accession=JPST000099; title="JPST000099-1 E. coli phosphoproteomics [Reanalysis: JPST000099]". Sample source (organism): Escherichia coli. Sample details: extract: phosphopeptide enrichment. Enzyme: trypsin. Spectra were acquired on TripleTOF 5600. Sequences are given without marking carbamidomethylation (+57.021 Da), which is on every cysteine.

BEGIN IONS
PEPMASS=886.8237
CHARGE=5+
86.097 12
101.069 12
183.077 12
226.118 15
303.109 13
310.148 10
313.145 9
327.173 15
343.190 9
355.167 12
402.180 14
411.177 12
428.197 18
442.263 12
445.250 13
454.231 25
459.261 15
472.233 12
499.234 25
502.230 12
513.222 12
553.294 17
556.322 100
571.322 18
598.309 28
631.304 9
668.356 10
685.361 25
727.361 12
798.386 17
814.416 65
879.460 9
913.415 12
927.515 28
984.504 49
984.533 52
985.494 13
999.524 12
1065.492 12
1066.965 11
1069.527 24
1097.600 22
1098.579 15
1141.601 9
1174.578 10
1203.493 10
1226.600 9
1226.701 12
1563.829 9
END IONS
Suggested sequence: EGSVVVPVCAAVEADIAELDDEERDEFMQELGLEEPGLNR
Assignment confidence: tentative, 60%
Observed mass: 4429.082 Da
What each peak is: 459.261 = y(4) | 556.322 = y(5) | 685.361 = y(6) | 343.190 = y(6)(2+) | 814.416 = y(7) | 984.504 = y(9) | 1097.600 = y(10) | 472.233 = b(5) | 668.356 = b(7) | 1069.527 = b(11) | 355.167 = b(4)-18 | 454.231 = b(5)-18 | 553.294 = b(6)-18 | 303.109 = CAA internal | 402.180 = VCAA internal | 428.197 = PVCA internal | 499.234 = PVCAA internal | 502.230 = MQEL internal | 86.097 = imm L/I